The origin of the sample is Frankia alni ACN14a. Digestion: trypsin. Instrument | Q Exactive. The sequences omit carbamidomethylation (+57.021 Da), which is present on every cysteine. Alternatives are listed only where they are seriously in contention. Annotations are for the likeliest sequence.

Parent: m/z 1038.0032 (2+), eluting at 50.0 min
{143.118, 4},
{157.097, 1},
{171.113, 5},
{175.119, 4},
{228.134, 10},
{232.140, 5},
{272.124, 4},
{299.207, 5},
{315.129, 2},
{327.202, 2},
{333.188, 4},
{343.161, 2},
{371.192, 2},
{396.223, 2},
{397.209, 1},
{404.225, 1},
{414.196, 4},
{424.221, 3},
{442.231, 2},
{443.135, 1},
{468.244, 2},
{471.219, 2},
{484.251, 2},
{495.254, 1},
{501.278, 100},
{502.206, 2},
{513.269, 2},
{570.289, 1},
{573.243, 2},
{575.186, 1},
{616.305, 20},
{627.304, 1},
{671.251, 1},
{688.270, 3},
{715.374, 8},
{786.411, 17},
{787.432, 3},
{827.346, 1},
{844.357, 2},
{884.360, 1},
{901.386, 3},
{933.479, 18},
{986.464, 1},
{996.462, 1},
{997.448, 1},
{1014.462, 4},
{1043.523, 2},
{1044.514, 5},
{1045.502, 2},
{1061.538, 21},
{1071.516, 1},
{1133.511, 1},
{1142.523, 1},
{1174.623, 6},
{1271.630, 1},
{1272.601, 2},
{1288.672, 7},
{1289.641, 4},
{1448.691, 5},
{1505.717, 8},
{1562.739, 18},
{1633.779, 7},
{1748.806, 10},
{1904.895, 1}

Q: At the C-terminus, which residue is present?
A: Arginine, written R.

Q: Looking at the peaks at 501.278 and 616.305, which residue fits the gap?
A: Measured gap 115.027 versus residue mass 115.027: a match to aspartate (D).

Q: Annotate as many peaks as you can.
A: 175.119 y1, 232.140 y2, 333.188 y3, 404.225 y4, 501.278 y5, 616.305 y6, 715.374 y7, 786.411 y8, 933.479 y9, 1061.538 y10, 1174.623 y11, 1288.672 y12, 1448.691 y13, 1505.717 y14, 1562.739 y15, 1633.779 y16, 1748.806 y17, 1904.895 y19, 171.113 b2, 228.134 b3, 327.202 b4, 442.231 b5, 513.269 b6, 570.289 b7, 627.304 b8, 901.386 b10, 1014.462 b11, 1142.523 b12, 484.251 y5-17, 1043.523 y10-18, 1044.514 y10-17, 1271.630 y12-17, 424.221 b5-18, 495.254 b6-18, 884.360 b10-17, 996.462 b11-18, 997.448 b11-17, 143.118 a2, 299.207 a4, 157.097 int. VG, 272.124 int. GVD, 343.161 int. GVDA, 371.192 int. VGVD

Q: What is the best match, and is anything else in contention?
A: AVGVDAGGCNIQFAVDPATGR
Probability: 99%